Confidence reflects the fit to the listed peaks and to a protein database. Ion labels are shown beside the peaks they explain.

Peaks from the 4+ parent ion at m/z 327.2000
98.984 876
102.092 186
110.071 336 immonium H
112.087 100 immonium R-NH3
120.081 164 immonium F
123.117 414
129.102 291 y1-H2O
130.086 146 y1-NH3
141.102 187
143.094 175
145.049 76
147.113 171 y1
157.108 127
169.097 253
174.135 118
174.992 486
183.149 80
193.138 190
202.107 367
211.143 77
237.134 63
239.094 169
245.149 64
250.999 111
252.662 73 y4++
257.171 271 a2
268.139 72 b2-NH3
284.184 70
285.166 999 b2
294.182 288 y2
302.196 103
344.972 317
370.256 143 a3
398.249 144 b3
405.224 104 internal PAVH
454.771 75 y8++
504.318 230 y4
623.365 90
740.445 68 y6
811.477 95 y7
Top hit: RQLPAVHPIFK, probability 99%
Modifications: none | Calculated mass: 1304.7717 Da | Mass error: -0.6 ppm | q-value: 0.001

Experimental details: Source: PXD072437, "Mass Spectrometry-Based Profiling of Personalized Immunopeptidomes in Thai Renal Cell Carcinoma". The biological material was derived from Homo sapiens. Recorded for this sample: material: kidney tumour tissue; clinical group: renal cell carcinoma; extract: HLA class I immunopeptides (W6/32 immunoprecipitation); fraction: 3. The experiment did not involve protease digestion of the sample. Measurements were performed with Q Exactive HF as the instrument.